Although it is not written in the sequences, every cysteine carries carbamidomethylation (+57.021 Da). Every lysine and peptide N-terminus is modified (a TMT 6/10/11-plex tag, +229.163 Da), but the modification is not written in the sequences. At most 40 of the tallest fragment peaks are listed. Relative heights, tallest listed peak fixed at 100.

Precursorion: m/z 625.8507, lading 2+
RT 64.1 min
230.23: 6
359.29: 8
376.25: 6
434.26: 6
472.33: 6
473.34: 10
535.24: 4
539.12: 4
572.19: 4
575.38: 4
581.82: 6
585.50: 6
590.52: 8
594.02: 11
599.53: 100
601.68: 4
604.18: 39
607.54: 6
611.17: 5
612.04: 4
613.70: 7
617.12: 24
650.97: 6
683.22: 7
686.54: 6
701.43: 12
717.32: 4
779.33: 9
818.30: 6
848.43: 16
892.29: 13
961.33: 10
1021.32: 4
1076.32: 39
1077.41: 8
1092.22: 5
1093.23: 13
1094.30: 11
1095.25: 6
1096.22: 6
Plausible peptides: {"ELQTFIDR": "confident"}
Chemical formula: C53[13C]4H92N13[15N]O17
Theoretical neutral mass: 1249.6869 Da
Precursor mass error: -0.1 ppm
Intensity explained: 34%
Source protein: Microtubule cross-linking factor 3 (MTCL3, Q5TF21)
Order not fixed by the main ion series: Q3-T4
Annotated peaks: 1076.32 b7+, 617.12 parent-H2O++, 848.43 b5+, 892.29 y7+, 701.43 b4+, 961.33 b6+, 779.33 y6+, 1077.41 b7+ M+1, 359.29 b1+, 683.22 b4-H2O+, 472.33 b2+, 572.19 a3+

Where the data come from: The sample was obtained from Homo sapiens. Experimental condition: run type: fraction series; material: hiPSC-derived pancreatic endocrine cells and adult pancreatic islets (mixed in TMT pool); extract: basic pH reversed-phase peptide fraction. Protease: trypsin. Fragmentation was carried out by CID, with Orbitrap Fusion as the instrument. Fragment m/z values are accurate only to about 0.5.